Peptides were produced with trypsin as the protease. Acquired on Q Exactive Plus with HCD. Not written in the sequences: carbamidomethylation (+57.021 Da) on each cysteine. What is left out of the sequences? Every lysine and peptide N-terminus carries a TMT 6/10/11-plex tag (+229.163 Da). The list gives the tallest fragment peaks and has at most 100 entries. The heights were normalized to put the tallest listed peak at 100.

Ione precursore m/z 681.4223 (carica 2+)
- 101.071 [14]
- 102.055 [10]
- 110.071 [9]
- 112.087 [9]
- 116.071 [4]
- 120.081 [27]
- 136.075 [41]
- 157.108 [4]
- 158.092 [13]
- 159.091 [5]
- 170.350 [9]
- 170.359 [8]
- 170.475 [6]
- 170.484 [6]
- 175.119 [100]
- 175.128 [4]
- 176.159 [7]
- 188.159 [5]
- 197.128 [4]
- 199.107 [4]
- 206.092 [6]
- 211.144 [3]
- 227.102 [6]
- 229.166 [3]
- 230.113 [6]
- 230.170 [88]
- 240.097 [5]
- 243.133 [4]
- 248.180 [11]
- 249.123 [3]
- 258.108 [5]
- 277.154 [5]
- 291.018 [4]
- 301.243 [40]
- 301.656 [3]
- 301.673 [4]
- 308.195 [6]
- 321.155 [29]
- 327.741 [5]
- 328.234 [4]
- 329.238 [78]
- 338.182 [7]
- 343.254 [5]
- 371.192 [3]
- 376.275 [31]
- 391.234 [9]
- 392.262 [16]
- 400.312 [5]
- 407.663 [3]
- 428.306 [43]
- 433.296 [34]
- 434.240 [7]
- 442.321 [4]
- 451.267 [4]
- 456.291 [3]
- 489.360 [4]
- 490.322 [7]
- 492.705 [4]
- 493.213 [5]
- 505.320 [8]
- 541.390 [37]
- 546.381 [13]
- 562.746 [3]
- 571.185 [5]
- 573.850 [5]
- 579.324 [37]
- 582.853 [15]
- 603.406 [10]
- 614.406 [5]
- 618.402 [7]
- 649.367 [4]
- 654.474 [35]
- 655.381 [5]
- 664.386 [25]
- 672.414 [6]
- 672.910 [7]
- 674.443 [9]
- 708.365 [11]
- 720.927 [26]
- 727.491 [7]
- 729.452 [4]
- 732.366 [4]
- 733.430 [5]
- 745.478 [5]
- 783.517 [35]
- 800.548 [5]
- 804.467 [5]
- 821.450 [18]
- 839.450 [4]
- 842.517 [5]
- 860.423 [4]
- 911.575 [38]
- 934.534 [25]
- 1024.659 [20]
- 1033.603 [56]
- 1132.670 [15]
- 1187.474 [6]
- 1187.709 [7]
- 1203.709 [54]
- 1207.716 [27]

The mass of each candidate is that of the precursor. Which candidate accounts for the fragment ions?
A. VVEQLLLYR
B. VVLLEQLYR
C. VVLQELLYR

B = VVLLEQLYR. Count the b and y ions that match: 10 for A, 15 for B and 12 for C.

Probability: 99%
Peak labels: imm. Q (101.071), imm. E (102.055), imm. R-NH3 (112.087), imm. Y (136.075), y1-H2O (157.108), y1-NH3 (158.092), y1 (175.119), internal-EQ-CO (230.113), tag ion (230.170), internal-EQ-H2O (240.097), internal-LE (243.133), internal-EQ (258.108), internal-LY (277.154), a1 (301.243), y2-NH3 (321.155), b1 (329.238), y2 (338.182), internal-LEQ (371.192), a2 (400.312), b2 (428.306), y3-NH3 (434.240), y3 (451.267), b3 (541.390), y4 (579.324), b4 (654.474), p-H2O^2 (672.414), p-NH3^2 (672.910), y5 (708.365), b5 (783.517), y6 (821.450), b6 (911.575), y7 (934.534), b7 (1024.659), y8 (1033.603)